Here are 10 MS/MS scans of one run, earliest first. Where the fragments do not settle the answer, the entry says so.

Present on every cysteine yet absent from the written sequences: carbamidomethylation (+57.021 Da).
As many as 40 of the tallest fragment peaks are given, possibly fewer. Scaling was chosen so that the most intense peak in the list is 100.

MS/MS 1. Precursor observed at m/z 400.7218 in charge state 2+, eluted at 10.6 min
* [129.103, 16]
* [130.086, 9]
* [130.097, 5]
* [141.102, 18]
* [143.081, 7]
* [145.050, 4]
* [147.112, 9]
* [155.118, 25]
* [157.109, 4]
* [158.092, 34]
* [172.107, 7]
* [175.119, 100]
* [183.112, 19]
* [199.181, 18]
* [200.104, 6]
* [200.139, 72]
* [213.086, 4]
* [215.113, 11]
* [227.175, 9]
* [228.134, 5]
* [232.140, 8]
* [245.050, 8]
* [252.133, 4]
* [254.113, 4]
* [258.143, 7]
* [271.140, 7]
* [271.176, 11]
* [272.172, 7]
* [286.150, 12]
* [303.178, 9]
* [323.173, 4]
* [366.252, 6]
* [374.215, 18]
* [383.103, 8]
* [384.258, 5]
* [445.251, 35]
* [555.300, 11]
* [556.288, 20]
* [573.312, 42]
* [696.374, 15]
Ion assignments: -
Ranking: no peptide assigned

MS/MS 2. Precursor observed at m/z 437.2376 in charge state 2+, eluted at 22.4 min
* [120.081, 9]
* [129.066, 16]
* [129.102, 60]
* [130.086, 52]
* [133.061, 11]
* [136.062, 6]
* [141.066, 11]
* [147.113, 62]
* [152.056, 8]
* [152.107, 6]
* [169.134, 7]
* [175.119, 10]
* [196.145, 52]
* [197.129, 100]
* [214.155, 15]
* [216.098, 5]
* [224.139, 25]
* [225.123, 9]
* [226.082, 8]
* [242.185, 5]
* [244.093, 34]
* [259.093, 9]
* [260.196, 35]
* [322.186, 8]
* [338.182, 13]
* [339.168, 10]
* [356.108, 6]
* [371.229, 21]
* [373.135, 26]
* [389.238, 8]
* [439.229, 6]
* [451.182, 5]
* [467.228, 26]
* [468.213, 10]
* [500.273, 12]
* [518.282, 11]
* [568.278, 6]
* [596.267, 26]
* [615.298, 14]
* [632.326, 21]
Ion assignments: y1 +K at 147.113; y2 +L at 260.196; y3 +E at 389.238; y4 +E at 518.282; y5 +N at 632.326; y1-H2O at 129.102; y1-NH3 at 130.086; y2-H2O at 242.185; y3-H2O at 371.229; y4-H2O at 500.273; y5-NH3 at 615.298; b2-H2O at 224.139; b2-NH3 at 225.123; b3-H2O at 338.182; b3-NH3 at 339.168; b4-H2O at 467.228; b4-NH3 at 468.213; b5-H2O at 596.267; a2 at 214.155; internal NE-CO at 216.098; internal NE-H2O at 226.082; internal NE at 244.093; internal EE at 259.093; internal NEE at 373.135
Ranking:
1) QLNEELK, 0.95
Molecular formula: C37H64N10O14; Protein match: Dihydroorotate dehydrogenase (quinone) (pyrD, B4EVC3)

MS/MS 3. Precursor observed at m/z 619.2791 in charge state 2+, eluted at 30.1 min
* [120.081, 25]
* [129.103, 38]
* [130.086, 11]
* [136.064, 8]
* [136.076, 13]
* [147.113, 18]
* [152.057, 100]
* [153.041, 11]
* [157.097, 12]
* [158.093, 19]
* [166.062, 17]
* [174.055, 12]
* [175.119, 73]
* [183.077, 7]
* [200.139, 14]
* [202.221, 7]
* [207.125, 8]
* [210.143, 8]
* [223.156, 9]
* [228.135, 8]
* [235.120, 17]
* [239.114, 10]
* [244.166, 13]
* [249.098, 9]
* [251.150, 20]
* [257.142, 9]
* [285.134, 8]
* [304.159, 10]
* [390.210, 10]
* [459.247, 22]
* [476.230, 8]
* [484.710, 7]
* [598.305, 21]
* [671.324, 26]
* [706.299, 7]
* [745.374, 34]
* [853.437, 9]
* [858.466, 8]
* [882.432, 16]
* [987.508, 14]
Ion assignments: -
Ranking: none found

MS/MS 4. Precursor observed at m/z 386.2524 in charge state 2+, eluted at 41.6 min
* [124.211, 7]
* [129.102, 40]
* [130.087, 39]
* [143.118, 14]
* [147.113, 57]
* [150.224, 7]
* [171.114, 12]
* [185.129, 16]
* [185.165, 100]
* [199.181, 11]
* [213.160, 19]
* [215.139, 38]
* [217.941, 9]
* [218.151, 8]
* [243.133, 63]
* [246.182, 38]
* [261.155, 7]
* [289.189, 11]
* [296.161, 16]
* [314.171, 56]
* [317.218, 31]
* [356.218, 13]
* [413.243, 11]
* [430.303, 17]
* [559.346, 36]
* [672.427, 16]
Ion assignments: y1 +K at 147.113; y2 +V at 246.182; y3 +A at 317.218; y4 +I at 430.303; y5 +E at 559.346; y6 +I at 672.427; b2 +VI at 213.160; y1-H2O at 129.102; y1-NH3 at 130.087; a2 at 185.165; internal AV-CO at 143.118; internal AV at 171.114; internal IA at 185.129; internal IE-CO at 215.139; internal IE at 243.133; internal EIA-H2O at 296.161; internal EIA at 314.171; internal IEI at 356.218; internal EIAV at 413.243
Ranking:
1) VIEIAVK, 0.98
Molecular formula: C36H66N8O10; Protein match: Large ribosomal subunit protein uL13 (rplM, B4EXL9)

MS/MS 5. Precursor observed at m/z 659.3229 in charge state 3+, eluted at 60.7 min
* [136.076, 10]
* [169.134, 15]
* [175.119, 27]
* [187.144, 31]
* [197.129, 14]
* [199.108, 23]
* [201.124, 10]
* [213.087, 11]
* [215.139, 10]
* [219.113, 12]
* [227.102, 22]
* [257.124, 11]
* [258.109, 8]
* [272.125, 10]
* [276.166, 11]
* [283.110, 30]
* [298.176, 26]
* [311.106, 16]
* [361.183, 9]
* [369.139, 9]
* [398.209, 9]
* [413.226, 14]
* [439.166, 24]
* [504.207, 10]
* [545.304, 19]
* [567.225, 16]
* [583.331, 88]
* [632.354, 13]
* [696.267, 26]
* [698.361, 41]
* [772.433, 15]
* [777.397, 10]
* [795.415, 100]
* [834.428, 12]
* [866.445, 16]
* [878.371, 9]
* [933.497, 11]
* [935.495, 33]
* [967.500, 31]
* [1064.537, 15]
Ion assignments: -
Ranking: no peptide assigned

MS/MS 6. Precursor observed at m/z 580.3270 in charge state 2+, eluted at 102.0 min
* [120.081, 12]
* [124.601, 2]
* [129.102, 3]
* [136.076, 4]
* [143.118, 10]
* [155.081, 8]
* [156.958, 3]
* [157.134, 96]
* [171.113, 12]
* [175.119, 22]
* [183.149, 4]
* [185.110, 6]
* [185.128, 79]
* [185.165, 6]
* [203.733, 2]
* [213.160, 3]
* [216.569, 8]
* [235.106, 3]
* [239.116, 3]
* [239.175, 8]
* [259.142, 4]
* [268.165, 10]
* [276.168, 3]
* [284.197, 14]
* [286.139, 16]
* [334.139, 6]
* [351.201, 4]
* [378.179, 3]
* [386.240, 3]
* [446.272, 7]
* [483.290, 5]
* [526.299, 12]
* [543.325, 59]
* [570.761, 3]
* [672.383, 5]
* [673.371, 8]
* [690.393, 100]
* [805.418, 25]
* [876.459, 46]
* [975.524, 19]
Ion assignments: -
Ranking: no peptide assigned

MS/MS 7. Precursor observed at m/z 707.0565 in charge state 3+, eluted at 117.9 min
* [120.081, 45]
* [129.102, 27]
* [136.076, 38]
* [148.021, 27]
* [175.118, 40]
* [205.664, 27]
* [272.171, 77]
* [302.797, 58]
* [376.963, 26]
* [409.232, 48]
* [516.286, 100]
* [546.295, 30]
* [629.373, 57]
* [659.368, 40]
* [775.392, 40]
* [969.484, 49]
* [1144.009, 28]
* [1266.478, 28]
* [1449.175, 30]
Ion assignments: -
Ranking: unknown

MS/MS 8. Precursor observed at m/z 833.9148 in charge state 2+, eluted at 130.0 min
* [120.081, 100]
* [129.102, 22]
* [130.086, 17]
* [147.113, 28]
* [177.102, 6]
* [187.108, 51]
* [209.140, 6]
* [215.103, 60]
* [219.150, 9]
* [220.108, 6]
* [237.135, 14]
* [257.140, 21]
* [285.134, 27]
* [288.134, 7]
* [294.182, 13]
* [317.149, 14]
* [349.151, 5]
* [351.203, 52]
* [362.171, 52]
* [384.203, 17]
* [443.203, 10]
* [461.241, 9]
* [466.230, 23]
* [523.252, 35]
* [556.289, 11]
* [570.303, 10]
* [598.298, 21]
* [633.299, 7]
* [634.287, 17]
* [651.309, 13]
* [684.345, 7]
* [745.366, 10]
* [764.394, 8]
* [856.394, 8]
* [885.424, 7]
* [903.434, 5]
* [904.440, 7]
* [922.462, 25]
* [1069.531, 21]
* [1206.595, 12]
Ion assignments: -
Ranking: no reliable match

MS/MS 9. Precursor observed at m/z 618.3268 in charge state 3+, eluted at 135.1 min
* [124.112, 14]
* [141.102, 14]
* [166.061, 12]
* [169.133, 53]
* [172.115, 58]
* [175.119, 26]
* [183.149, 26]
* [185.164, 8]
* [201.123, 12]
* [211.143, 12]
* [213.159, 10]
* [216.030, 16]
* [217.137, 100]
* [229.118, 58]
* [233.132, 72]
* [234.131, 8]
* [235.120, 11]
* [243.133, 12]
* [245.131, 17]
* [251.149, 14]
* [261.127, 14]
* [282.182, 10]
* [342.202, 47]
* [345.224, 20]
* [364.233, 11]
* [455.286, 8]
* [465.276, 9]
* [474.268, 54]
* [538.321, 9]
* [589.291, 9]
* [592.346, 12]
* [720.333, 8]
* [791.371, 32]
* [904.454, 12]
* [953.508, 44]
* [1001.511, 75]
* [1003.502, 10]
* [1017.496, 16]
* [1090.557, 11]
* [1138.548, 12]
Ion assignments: y1 +R at 175.119; b2 +HL at 251.149; b3 +I at 364.233; b5 +DI at 592.346
Ranking:
1) HLIDIKNWQPTSSASR, 0.50
2) something else, 0.50

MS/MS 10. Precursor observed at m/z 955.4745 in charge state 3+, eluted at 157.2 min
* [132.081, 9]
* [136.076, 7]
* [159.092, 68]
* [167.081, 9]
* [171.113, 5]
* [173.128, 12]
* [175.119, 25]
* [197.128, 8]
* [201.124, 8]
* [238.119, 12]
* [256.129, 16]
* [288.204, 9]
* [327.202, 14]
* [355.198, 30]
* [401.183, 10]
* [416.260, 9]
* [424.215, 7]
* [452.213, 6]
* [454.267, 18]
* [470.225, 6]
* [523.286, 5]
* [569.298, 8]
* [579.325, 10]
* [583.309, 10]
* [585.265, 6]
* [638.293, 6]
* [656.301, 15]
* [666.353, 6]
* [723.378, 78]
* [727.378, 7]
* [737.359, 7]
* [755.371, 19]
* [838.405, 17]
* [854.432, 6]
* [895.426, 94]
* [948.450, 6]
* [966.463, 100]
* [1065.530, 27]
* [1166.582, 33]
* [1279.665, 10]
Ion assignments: -
Ranking: unassigned

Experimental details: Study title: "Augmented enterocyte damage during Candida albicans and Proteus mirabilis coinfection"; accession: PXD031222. The study covers Candida albicans and Proteus mirabilis HI4320. Conditions of this sample: strain: HI4320; medium: KBM cell culture medium; treatment: none (unconditioned medium); time: 5 h. Proteins were cut into peptides with trypsin. Which instrument? Q Exactive HF.